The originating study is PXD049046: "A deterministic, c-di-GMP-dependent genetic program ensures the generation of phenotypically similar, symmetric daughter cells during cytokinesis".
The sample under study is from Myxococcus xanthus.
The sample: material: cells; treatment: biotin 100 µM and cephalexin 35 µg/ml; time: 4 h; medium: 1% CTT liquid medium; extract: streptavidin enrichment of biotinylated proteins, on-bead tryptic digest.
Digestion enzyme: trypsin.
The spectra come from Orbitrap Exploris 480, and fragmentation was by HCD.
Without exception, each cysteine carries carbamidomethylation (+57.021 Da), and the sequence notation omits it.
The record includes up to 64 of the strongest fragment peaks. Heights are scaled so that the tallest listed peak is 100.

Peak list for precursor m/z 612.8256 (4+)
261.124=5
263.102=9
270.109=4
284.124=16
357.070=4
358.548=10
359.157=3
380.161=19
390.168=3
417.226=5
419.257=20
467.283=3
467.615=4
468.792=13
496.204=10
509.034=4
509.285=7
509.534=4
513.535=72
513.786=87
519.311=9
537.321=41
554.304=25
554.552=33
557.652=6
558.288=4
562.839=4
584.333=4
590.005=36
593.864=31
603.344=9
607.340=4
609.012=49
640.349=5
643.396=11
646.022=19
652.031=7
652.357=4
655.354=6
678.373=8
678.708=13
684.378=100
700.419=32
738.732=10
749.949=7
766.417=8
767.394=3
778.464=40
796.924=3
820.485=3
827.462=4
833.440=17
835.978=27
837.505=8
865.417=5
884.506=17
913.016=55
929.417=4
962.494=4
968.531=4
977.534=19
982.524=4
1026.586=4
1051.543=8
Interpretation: FSYPEGPN[Deamidated]GVNVLHVPVNRPVR
Confidence: high, 99%
Alternative assignments: nothing close
Mods: deamidation on N8; Elemental formula: C111H170N32O31; Theoretical neutral mass: 2447.2710 Da; Precursor error: +0.9 ppm; Stretches of unproven order: F1-S2, P16-R22
Fragment matches:
261.124=5 "int. YP"
263.102=9 "n/a"
270.109=4 "int. GPN[Deamidated]"
284.124=16 "int. PEG"
357.070=4 "n/a"
358.548=10 "y9+++"
359.157=3 "n/a"
380.161=19 "b3-H2O"
390.168=3 "int. YPE"
417.226=5 "n/a"
419.257=20 "y7++"
467.283=3 "y12+++"
467.615=4 "y12+++ isotope"
468.792=13 "y8++"
496.204=10 "int. PEGPN[Deamidated]"
509.034=4 "n/a"
509.285=7 "n/a"
509.534=4 "n/a"
513.535=72 "y19++++"
513.786=87 "y19++++ isotope"
519.311=9 "y14+++"
537.321=41 "y9++"
554.304=25 "y20++++"
554.552=33 "y20++++ isotope"
557.652=6 "y15+++"
558.288=4 "n/a"
562.839=4 "n/a"
584.333=4 "n/a"
590.005=36 "y16+++"
593.864=31 "y10++"
603.344=9 "n/a"
607.340=4 "n/a"
609.012=49 "y17+++"
640.349=5 "n/a"
643.396=11 "y11++"
646.022=19 "n/a"
652.031=7 "y18+++"
652.357=4 "n/a"
655.354=6 "n/a"
678.373=8 "n/a"
678.708=13 "n/a"
684.378=100 "y19+++"
700.419=32 "y12++"
738.732=10 "y20+++"
749.949=7 "y13++"
766.417=8 "n/a"
767.394=3 "n/a"
778.464=40 "y14++"
796.924=3 "n/a"
820.485=3 "y7-NH3"
827.462=4 "y15-NH3++"
833.440=17 "n/a"
835.978=27 "y15++"
837.505=8 "y7"
865.417=5 "n/a"
884.506=17 "y16++"
913.016=55 "y17++"
929.417=4 "n/a"
962.494=4 "n/a"
968.531=4 "y18-H2O++"
977.534=19 "y18++"
982.524=4 "n/a"
1026.586=4 "n/a"
1051.543=8 "n/a"